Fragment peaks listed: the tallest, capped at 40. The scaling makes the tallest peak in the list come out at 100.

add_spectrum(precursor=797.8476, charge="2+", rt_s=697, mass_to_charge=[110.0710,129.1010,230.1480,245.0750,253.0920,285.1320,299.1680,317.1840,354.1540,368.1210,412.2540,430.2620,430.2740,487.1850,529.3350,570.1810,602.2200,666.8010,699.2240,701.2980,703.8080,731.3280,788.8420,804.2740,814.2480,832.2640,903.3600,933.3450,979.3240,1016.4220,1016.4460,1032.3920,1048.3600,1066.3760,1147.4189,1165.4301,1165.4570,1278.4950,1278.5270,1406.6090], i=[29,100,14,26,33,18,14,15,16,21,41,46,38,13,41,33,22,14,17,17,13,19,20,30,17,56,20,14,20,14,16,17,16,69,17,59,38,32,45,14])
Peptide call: STKLVSFHDDSDED (near certain)
Bonds covered: 8 of 13
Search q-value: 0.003
Measured neutral mass: 1593.681 Da
Order not fixed by the main ion series: S1-T2, H8-D12
What each peak is:
| m/z | ion |
|---|---|
| 110.0710 | imm H |
| 230.1480 | int. TK |
| 245.0750 | y2-H2O |
| 253.0920 | int. HD |
| 299.1680 | b3-H2O |
| 317.1840 | b3 |
| 368.1210 | int. HDD |
| 412.2540 | b4-H2O |
| 430.2620 | b4 |
| 529.3350 | b5 |
| 666.8010 | b12^2+ |
| 703.8080 | y12^2+ |
| 731.3280 | b13^2+ |
| 788.8420 | precursor-H2O^2+ |
| 814.2480 | y7-H2O |
| 832.2640 | y7 |
| 979.3240 | y8 |
| 1048.3600 | y9-H2O |
| 1066.3760 | y9 |
| 1147.4189 | y10-H2O |
| 1165.4301 | y10 |
| 1278.5270 | y11 |
| 1406.6090 | y12 |

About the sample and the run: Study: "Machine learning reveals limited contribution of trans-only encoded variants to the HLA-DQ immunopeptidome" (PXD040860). The biological source of the sample is Homo sapiens. Experimental condition: run type: fraction series; strain: IHW09084; material: HLA-homozygous B lymphoblastoid cells; medium: RPMI with 15% fetal bovine serum and sodium pyruvate; extract: HLA-DQ-bound peptides (SPVL3 antibody affinity eluate); fraction: RP-HPLC fraction 17. Digestion protocol: none (no protease). Mass spectrometer used: TripleTOF 5600.